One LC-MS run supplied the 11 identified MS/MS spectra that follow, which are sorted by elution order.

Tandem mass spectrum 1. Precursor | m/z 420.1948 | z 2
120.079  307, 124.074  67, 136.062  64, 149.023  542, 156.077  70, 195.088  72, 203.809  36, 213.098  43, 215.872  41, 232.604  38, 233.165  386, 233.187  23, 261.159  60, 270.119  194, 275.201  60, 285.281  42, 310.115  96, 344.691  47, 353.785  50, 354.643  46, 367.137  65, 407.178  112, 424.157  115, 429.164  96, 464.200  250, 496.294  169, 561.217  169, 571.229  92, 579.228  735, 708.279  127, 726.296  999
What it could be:
1. IFDGHGGH (99%)
Theoretical neutral mass: 838.3722 Da; Explained intensity: 72%; Protein match: [Pyruvate dehydrogenase [acetyl-transferring]]-phosphatase 2, mitochondrial (PDP2, Q9P2J9); Residues: 139-146; Measured neutral mass: 838.375 Da; Order not fixed by the main ion series: none
Peak annotations: 120.08 is Imm-F, 156.08 is y1+, 195.09 is y2-H2O+, 213.10 is y2+, 232.60 is y5++, 233.17 is a2+, 261.16 is b2+, 270.12 is y3+, 310.12 is int. DGH, 354.64 is y7-H2O++, 367.14 is int. DGHG, 407.18 is y4+, 464.20 is y5+, 561.22 is y6-H2O+, 579.23 is y6+, 708.28 is y7-H2O+, 726.30 is y7+

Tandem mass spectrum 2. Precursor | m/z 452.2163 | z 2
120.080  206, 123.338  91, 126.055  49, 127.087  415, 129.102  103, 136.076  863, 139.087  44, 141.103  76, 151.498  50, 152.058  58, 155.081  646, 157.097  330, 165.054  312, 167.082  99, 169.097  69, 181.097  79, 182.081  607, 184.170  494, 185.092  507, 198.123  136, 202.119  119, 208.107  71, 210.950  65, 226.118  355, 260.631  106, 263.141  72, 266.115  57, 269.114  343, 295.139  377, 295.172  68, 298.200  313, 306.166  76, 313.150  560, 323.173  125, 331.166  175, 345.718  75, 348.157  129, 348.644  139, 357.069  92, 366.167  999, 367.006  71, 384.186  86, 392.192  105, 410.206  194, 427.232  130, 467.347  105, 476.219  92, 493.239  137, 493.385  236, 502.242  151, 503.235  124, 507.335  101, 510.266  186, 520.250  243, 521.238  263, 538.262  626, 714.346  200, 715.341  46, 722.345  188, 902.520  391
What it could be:
1. GPAPSQPSY (99%)
Theoretical neutral mass: 902.4134 Da; Explained intensity: 66%; Protein match: Protein FAM156A/FAM156B (FAM156A, Q8NDB6); Residues: 27-35; Measured neutral mass: 902.418 Da; Order not fixed by the main ion series: G1-P2
Peak annotations: 127.09 is a2+, 136.08 is Imm-Y, 141.10 is int. PA-CO, 155.08 is b2+, 157.10 is int. PS-CO, 167.08 is int. PS-H2O, 169.10 is int. PA, 182.08 is y1+, 185.09 is int. PS, 198.12 is a3+, 208.11 is b3-H2O+, 226.12 is b3+, 269.11 is y2+, 295.14 is int. PSQ-H2O, 313.15 is int. PSQ, 323.17 is b4+, 348.16 is y3-H2O+, 366.17 is y3+, 384.19 is int. APSQ, 392.19 is b5-H2O+, 410.21 is b5+, 476.22 is y4-H2O+, 510.27 is a6+, 520.25 is b6-H2O+, 521.24 is b6-NH3+, 538.26 is b6+, 722.35 is b8+

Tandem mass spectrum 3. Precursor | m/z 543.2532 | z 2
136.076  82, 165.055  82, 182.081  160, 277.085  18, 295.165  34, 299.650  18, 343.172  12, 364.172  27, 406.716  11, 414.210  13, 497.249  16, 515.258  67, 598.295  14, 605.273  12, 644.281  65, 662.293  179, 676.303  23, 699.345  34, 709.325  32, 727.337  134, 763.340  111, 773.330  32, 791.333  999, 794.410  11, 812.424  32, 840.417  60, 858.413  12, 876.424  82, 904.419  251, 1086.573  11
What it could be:
1. DARATM[+15.9949]ELY (99%)
Theoretical neutral mass: 1084.4859 Da; Explained intensity: 88%; Protein match: Interferon-stimulated gene 20 kDa protein (ISG20, Q96AZ6); Residues: 154-162; Measured neutral mass: 1084.492 Da; Order not fixed by the main ion series: D1-R3
Peak annotations: 136.08 is Imm-Y, 182.08 is y1+, 277.09 is int. M[+15.9949]E, 295.17 is y2+, 343.17 is b3+, 414.21 is b4+, 497.25 is b5-H2O+, 515.26 is b5+, 598.30 is b6-CH4SO+, 644.28 is b6-H2O+, 662.29 is b6+, 727.34 is b7-CH4SO+, 763.34 is a7+, 773.33 is b7-H2O+, 791.33 is b7+, 840.42 is b8-CH4SO+, 876.42 is a8+, 904.42 is b8+

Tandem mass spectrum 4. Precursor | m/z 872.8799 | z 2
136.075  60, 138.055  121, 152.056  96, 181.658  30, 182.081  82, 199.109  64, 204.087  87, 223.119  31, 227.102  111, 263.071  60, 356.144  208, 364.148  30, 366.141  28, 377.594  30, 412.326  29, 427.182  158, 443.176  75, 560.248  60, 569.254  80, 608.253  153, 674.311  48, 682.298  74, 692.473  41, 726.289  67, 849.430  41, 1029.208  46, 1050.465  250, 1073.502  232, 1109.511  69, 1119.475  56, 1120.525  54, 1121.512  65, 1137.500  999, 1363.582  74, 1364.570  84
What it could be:
1. M[+15.9949]DSGYRPNLSPEEAY (90%)
Theoretical neutral mass: 1743.7410 Da; Explained intensity: 78%; Protein match: Proteasome subunit beta type-8 (PSMB8, P28062); Residues: 211-225; Measured neutral mass: 1743.745 Da; Order not fixed by the main ion series: M1-D2, S3-R6, P7-L9, P11-E12, E13-A14
Peak annotations: 136.08 is Imm-Y, 182.08 is y1+, 199.11 is int. PE-CO, 227.10 is int. PE, 263.07 is b2+, 356.14 is int. PEE, 364.15 is y3-H2O+, 427.18 is int. PEEA, 443.18 is int. SPEE, 560.25 is b10-H2O++, 569.25 is b10++, 608.25 is y5+, 682.30 is b12++, 726.29 is b6+, 1050.47 is b9+, 1073.50 is b10-CH4SO+, 1109.51 is a10+, 1119.48 is b10-H2O+, 1137.50 is b10+, 1363.58 is b12+

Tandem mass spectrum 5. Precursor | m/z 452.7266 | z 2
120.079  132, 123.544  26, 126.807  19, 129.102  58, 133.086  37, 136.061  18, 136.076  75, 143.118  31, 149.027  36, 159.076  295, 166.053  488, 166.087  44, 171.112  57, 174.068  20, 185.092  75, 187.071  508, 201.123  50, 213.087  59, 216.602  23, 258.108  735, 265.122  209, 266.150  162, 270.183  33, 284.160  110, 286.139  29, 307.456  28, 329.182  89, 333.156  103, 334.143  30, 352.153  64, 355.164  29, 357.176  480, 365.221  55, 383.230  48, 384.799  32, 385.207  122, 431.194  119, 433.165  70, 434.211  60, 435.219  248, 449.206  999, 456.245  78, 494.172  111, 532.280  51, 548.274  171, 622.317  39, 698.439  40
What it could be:
1. DAAVVPSVM[+15.9949] (99%)
Theoretical neutral mass: 903.4372 Da; Explained intensity: 78%; Protein match: COP9 signalosome complex subunit 6 (COPS6, Q7L5N1); Residues: 23-31; Measured neutral mass: 903.439 Da; Order not fixed by the main ion series: D1-A2
Peak annotations: 143.12 is int. AV-CO, 159.08 is a2+, 166.05 is y1+, 171.11 is int. AV, 185.09 is int. PS, 187.07 is b2+, 201.12 is y2-CH4SO+, 258.11 is b3+, 265.12 is y2+, 266.15 is int. VPS-H2O, 270.18 is int. AVV, 284.16 is int. VPS, 329.18 is a4+, 334.14 is y3-H2O+, 352.15 is y3+, 357.18 is b4+, 383.23 is int. VVPS, 385.21 is y4-CH4SO+, 431.19 is y4-H2O+, 449.21 is y4+, 456.25 is b5+, 548.27 is y5+, 622.32 is b7-H2O+

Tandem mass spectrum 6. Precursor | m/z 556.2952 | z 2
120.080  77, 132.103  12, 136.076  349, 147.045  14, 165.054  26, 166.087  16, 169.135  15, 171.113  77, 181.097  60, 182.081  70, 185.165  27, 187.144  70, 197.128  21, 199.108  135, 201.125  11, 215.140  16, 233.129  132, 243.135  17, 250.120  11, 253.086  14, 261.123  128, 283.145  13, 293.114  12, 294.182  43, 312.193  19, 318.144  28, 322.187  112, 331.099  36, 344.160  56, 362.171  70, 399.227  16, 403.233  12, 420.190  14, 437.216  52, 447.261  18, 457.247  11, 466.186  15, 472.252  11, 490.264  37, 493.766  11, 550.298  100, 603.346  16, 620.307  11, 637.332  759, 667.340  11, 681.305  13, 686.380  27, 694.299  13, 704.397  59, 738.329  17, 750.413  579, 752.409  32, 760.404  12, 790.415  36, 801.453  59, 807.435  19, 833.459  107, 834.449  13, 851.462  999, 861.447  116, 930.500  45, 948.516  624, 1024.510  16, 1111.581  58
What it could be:
1. YPTISIDRF (99%)
Theoretical neutral mass: 1110.5710 Da; Explained intensity: 85%; Protein match: Protein artemis (DCLRE1C, Q96SD1); Residues: 11-19; Measured neutral mass: 1110.576 Da; Order not fixed by the main ion series: none
Peak annotations: 120.08 is Imm-F, 136.08 is Imm-Y, 166.09 is y1+, 171.11 is int. PT-CO, 181.10 is int. PT-H2O, 187.14 is int. TI-CO, 197.13 is int. TI-H2O, 199.11 is int. PT, 201.13 is int. IS, 215.14 is int. TI, 233.13 is a2+, 261.12 is b2+, 294.18 is int. PTI-H2O, 312.19 is int. PTI, 322.19 is y2+, 344.16 is b3-H2O+, 362.17 is b3+, 399.23 is int. PTIS, 420.19 is y3-NH3+, 437.22 is y3+, 457.25 is b4-H2O+, 472.25 is int. SIDR, 550.30 is y4+, 620.31 is y5-NH3+, 637.33 is y5+, 750.41 is y6+, 833.46 is y7-H2O+, 851.46 is y7+, 930.50 is y8-H2O+, 948.52 is y8+, 1111.58 is parent+

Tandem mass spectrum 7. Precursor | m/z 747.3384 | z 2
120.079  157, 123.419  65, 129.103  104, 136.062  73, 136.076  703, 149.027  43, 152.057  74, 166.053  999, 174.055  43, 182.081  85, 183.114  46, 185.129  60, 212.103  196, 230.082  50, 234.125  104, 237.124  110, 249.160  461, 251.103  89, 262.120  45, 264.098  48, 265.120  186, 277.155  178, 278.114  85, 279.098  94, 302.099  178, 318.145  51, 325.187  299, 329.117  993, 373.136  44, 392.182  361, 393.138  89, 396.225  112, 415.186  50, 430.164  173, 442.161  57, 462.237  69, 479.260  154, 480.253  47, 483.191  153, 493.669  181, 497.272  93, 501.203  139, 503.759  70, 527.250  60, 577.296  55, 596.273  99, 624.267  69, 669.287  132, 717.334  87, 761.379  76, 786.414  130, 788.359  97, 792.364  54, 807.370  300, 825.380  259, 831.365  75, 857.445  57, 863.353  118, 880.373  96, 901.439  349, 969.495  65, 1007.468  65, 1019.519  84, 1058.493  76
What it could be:
1. LYDYNPNLATYM[+15.9949] (99%)
Theoretical neutral mass: 1492.6544 Da; Explained intensity: 66%; Measured neutral mass: 1492.662 Da; Order not fixed by the main ion series: L1-Y2, Y4-N5, P6-L8
Peak annotations: 136.08 is Imm-Y, 166.05 is y1+, 185.13 is int. LA, 212.10 is int. NP, 249.16 is a2+, 251.10 is int. YD-CO, 265.12 is y2-CH4SO+, 277.16 is b2+, 278.11 is int. YN, 279.10 is int. YD, 325.19 is int. PNL, 329.12 is y2+, 392.18 is b3+, 393.14 is int. DYN, 396.23 is int. PNLA, 430.16 is y3+, 442.16 is int. YDY, 483.19 is y4-H2O+, 497.27 is int. PNLAT, 501.20 is y4+, 596.27 is y5-H2O+, 669.29 is b5+, 761.38 is y7-CH4SO+, 807.37 is y7-H2O+, 825.38 is y7+, 863.35 is b7-NH3+

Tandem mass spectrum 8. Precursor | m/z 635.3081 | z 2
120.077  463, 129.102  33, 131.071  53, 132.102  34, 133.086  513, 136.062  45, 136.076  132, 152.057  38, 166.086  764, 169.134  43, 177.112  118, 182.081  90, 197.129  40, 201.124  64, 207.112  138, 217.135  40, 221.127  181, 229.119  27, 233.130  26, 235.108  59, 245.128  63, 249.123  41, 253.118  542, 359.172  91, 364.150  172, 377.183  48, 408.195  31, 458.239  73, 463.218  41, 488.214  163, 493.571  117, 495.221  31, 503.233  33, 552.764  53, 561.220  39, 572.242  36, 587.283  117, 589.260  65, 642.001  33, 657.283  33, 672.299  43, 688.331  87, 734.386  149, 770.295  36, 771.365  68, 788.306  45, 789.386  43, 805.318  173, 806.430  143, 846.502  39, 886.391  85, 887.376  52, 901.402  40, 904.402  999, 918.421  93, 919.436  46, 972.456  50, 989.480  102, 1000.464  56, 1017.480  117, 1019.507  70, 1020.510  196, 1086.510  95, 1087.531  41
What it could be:
1. VPFNETTDLSF (98%)
Theoretical neutral mass: 1268.5925 Da; Explained intensity: 50%; Protein match: Ubiquitin-like modifier-activating enzyme 6 (UBA6, A0AVT1); Residues: 140-150; Measured neutral mass: 1268.602 Da; Order not fixed by the main ion series: V1-P2, F3-N4
Peak annotations: 166.09 is y1+, 169.13 is a2+, 197.13 is b2+, 201.12 is int. LS, 217.14 is int. PF-CO, 229.12 is int. DL, 235.11 is y2-H2O+, 245.13 is int. PF, 253.12 is y2+, 359.17 is int. PFN, 458.24 is b4+, 463.22 is y4-H2O+, 488.21 is int. PFNE, 587.28 is b5+, 589.26 is int. PFNET, 688.33 is b6+, 771.37 is b7-H2O+, 789.39 is b7+, 886.39 is b8-H2O+, 887.38 is b8-NH3+, 904.40 is b8+, 1000.46 is b9-NH3+, 1017.48 is b9+, 1086.51 is b10-H2O+

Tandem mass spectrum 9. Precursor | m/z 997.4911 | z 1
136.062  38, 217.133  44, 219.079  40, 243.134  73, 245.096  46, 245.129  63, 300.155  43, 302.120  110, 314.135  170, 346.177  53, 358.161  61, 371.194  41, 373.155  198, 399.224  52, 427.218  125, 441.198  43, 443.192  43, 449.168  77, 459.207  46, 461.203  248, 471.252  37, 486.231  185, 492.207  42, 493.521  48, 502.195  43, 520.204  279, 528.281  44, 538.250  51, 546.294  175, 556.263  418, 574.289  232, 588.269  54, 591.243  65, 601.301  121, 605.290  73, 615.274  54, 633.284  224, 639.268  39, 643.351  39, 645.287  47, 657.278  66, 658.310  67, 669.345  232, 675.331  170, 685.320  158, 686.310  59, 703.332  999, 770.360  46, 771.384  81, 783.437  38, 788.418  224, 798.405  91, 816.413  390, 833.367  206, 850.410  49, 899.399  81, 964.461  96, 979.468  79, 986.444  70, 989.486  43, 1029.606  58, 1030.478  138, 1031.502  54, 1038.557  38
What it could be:
1. FPTDLEIY (99%)
Theoretical neutral mass: 996.4804 Da; Explained intensity: 51%; Protein match: Protein mono-ADP-ribosyltransferase PARP9 (PARP9, Q8IXQ6); Residues: 469-476; Measured neutral mass: 996.484 Da; Order not fixed by the main ion series: F1-P2
Peak annotations: 217.13 is a2+, 245.13 is b2+, 314.14 is int. PTD, 346.18 is b3+, 358.16 is int. DLE, 427.22 is int. PTDL, 443.19 is b4-H2O+, 459.21 is int. TDLE, 461.20 is b4+, 546.29 is a5+, 556.26 is int. PTDLE, 574.29 is b5+, 669.35 is int. PTDLEI, 685.32 is b6-H2O+, 703.33 is b6+, 788.42 is a7+, 798.41 is b7-H2O+, 816.41 is b7+

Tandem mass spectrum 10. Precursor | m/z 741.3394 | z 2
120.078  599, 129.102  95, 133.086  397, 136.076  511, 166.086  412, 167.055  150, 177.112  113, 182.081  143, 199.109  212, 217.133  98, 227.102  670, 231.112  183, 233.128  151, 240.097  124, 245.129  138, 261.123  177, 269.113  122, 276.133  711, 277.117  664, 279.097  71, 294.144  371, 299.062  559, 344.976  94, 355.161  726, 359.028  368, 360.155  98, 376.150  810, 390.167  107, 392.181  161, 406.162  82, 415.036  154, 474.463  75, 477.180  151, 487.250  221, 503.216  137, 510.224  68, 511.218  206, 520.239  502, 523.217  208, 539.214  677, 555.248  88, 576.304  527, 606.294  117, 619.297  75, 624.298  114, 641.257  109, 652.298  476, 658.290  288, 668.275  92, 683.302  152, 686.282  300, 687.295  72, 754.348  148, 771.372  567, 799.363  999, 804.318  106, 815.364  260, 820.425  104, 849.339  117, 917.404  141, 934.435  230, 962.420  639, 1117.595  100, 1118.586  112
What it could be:
1. FPYDYIYPEQF (99%)
Theoretical neutral mass: 1480.6551 Da; Explained intensity: 63%; Protein match: General transcription and DNA repair factor IIH helicase subunit XPD (ERCC2, P18074); Residues: 12-22; Measured neutral mass: 1480.664 Da; Order not fixed by the main ion series: F1-P2, Y3-D4, P8-E9
Peak annotations: 120.08 is Imm-F, 136.08 is Imm-Y, 166.09 is y1+, 217.13 is a2+, 245.13 is b2+, 276.13 is y2-H2O+, 277.12 is y2-NH3+, 294.14 is y2+, 355.16 is int. PEQ, 376.15 is int. PYD, 390.17 is int. YPE, 392.18 is int. DYI, 406.16 is y3-NH3+, 503.22 is y4-NH3+, 520.24 is y4+, 523.22 is b4+, 539.21 is int. PYDY, 652.30 is int. PYDYI, 658.29 is a5+, 668.28 is b5-H2O+, 683.30 is y5+, 686.28 is b5+, 771.37 is a6+, 799.36 is b6+, 815.36 is int. PYDYIY, 934.44 is a7+, 962.42 is b7+

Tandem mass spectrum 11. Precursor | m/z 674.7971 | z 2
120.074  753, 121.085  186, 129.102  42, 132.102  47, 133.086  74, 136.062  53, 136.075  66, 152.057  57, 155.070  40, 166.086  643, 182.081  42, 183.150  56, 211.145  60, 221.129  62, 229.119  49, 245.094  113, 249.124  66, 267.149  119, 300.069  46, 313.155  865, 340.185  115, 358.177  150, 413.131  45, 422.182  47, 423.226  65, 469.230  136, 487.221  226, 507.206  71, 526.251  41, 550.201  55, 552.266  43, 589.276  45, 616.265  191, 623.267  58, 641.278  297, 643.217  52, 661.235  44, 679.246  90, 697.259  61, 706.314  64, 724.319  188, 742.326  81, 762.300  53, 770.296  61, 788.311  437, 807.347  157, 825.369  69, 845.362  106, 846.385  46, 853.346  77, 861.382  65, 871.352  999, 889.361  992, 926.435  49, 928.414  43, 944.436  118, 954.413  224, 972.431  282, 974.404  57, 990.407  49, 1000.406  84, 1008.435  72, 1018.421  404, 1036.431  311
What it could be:
1. M[+15.9949]PLEEGDTFFF (98%)
Theoretical neutral mass: 1347.5693 Da; Explained intensity: 66%; Protein match: Splicing factor 3B subunit 3 (SF3B3, Q15393); Residues: 377-387; Measured neutral mass: 1347.580 Da; Order not fixed by the main ion series: M1-P2, G6-D7
Peak annotations: 166.09 is y1+, 183.15 is int. PL-CO, 211.15 is int. PL, 221.13 is int. TF-CO, 245.09 is b2+, 249.12 is int. TF, 313.16 is y2+, 340.19 is int. PLE, 358.18 is b3+, 423.23 is b4-CH4SO+, 469.23 is int. PLEE, 487.22 is b4+, 526.25 is int. PLEEG, 552.27 is b5-CH4SO+, 616.27 is b5+, 641.28 is int. PLEEGD, 724.32 is b7-CH4SO+, 770.30 is b7-H2O+, 788.31 is b7+, 871.35 is b8-H2O+, 889.36 is b8+, 972.43 is b9-CH4SO+, 1008.44 is a9+, 1018.42 is b9-H2O+, 1036.43 is b9+

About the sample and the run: This sample is of Homo sapiens origin. Prep note: protease digestion skipped. Instrument | Q Exactive.